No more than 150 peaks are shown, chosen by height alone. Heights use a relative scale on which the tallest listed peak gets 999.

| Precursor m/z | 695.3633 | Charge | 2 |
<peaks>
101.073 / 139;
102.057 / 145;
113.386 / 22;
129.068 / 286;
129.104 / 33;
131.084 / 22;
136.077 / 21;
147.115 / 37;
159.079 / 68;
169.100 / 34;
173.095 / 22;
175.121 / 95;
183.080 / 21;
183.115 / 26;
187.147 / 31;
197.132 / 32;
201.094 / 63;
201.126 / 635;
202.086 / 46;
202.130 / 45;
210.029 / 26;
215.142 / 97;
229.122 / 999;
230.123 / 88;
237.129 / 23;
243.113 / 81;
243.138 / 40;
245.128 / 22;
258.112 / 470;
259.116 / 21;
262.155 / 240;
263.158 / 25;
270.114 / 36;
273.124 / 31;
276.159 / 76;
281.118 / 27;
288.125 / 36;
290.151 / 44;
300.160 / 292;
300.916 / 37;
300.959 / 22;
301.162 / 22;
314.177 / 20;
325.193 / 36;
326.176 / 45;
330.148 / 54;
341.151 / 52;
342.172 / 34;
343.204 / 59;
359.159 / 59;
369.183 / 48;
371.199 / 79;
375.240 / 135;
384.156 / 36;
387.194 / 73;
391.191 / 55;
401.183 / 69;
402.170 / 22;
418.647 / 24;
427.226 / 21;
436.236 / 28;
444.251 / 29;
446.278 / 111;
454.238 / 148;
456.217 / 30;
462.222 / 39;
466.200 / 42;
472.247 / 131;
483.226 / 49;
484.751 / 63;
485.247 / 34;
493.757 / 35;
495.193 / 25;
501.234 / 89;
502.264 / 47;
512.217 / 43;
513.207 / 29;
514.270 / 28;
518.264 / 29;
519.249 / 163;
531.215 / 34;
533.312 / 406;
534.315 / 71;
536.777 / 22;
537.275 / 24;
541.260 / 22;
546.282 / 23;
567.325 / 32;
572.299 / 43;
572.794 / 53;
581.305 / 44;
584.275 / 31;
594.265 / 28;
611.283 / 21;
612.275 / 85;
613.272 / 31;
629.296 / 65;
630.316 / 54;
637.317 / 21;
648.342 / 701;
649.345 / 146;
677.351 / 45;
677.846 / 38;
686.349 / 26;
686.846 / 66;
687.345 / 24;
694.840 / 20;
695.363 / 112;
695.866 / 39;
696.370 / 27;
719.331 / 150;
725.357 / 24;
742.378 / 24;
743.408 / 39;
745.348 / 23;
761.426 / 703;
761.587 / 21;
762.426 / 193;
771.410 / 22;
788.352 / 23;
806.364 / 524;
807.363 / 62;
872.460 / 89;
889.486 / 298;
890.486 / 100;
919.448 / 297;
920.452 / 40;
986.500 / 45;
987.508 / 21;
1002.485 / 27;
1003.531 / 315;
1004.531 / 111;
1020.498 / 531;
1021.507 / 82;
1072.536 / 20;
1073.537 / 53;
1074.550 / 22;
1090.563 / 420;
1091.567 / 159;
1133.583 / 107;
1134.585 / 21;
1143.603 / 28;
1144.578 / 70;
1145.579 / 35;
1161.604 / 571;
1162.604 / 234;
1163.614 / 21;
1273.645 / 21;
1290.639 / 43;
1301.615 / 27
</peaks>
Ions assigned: 101.073: imm(Q), 102.057: imm(E), 131.084: int. AS-CO, 159.079: int. AS, 175.121: y1, 201.126: a2, 202.086: int. SN, 202.130: a2 isotope, 229.122: b2, 230.123: b2 isotope, 243.113: int. NQ, 245.128: y2-NH3, 262.155: y2, 263.158: y2 isotope, 270.114: int. EAS-H2O, 273.124: int. ASN, 288.125: int. EAS, 300.160: b3, 301.162: b3 isotope, 330.148: int. SNQ, 369.183: b4-H2O, 375.240: y3, 387.194: b4, 401.183: int. ASNQ, 402.170: int. EASN, 446.278: y4, 483.226: b5-H2O, 493.757: y9-NH3 2+, 501.234: b5, 502.264: y9 2+, 533.312: y5, 534.315: y5 isotope, 536.777: y10-H2O 2+, 537.275: y10-NH3 2+, 572.299: y11-H2O 2+, 572.794: y11-NH3 2+, 581.305: y11 2+, 611.283: b6-H2O, 612.275: b6-NH3, 629.296: b6, 637.317: y12-NH3 2+, 648.342: y6, 649.345: y6 isotope, 686.846: parent-NH3 2+, 687.345: parent-NH3 2+ isotope, 695.363: parent 2+, 695.866: parent 2+ isotope, 696.370: parent 2+ 2nd isotope, 725.357: b7-NH3, 742.378: b7, 743.408: y7-H2O, 761.426: y7, 762.426: y7 isotope, 872.460: y8-NH3, 889.486: y8, 890.486: y8 isotope, 986.500: y9-NH3, 987.508: y9-NH3 isotope, 1003.531: y9, 1004.531: y9 isotope, 1073.537: y10-NH3, 1090.563: y10, 1091.567: y10 isotope, 1144.578: y11-NH3, 1145.579: y11-NH3 isotope, 1161.604: y11, 1162.604: y11 isotope, 1163.614: y11 2nd isotope, 1290.639: y12
Top hit: VEASNQLDSALSR 99%
Mods: none; Calculated monoisotopic mass: 1388.6896 Da; Precursor mass error: +16.2 ppm; Matched intensity: 64%; Protein: LemA family protein (lemA, A0A1D2KQS5); Position in protein: 92-104; Neutral mass: 1388.712 Da; Order not shown by the fragments: none
Probable second peptide in the scan: GAEITISAEGADEK (2+), giving 129.068: b2, 147.115: y1, 258.112: b3, 276.159: y2, 371.199: b4, 391.191: y3, 472.247: b5, 519.249: y5, 719.331: y7, 806.364: y8, 919.448: y9, 1020.498: y10, 1133.583: y11

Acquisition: Digestion enzyme: trypsin. How were the spectra acquired? On Q Exactive HF-X, using HCD.